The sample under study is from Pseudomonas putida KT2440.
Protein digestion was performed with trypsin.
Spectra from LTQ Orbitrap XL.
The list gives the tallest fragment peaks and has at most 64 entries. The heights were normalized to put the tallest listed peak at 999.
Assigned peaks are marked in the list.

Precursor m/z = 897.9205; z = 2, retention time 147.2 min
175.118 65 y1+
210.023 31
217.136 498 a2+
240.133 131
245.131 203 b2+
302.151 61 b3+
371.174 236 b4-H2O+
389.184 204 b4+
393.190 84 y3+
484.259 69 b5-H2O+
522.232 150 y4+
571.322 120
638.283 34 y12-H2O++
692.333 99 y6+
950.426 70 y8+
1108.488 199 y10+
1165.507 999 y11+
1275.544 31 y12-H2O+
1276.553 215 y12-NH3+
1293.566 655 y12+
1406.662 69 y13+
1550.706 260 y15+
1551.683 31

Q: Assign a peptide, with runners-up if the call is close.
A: MIGSIQGGTEEAVESMR
Conf.: secure, 99%
Not ruled out: none in contention

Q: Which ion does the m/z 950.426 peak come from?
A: The signal at m/z 950.426 corresponds to y8+, namely the last 8 residues (EEAVESMR), charge 1+.

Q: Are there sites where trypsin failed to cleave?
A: It has none.

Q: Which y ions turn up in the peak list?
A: y1, y3, y4, y6, y8, y10, y11, y12, y13 and y15.